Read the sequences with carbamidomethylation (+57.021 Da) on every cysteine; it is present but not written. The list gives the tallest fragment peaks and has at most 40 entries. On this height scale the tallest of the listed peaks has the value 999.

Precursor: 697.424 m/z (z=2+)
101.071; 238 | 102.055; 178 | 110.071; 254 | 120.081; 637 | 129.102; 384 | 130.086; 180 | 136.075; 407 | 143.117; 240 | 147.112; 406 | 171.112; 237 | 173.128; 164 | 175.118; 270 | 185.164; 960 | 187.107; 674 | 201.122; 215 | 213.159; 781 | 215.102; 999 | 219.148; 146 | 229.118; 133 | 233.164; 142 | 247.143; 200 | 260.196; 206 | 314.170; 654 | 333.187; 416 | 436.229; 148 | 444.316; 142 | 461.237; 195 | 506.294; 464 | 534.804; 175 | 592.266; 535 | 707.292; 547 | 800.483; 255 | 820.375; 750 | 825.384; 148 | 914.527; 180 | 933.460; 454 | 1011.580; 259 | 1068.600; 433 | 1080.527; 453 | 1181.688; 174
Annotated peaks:
| m/z | ion |
|---|---|
| 147.112 | y1 +K |
| 260.196 | y2 +L |
| 444.316 | y4 +AL |
| 800.483 | y8 |
| 914.527 | y9 +N |
| 1011.580 | y10 +P |
| 506.294 | y10^2 |
| 1068.600 | y11 +G |
| 534.804 | y11^2 |
| 1181.688 | y12 +L |
| 213.159 | b2 +LV |
| 129.102 | y1-18 |
| 130.086 | y1-17 |
| 185.164 | a2 |
Possible identities:
1) LVLGPNGADIALLK - very high, 99%
PTMs: none
Formula: C64H112N16O18
Monoisotopic mass: 1392.8341 Da
Explained intensity: 35%
Bond coverage: 8 of 13
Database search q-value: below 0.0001
Source protein: Plasminogen (PLG, A0A671V3J7)
Measured neutral mass: 1392.833 Da
Order not shown by the fragments: L1-V2, G7-I10, A11-L12

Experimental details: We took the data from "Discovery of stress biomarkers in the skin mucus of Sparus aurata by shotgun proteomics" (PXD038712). The sample under study is from Sparus aurata. Experimental condition: material: skin mucus; treatment: hypoxia. Digest: trypsin. Instrument for these spectra: Q Exactive.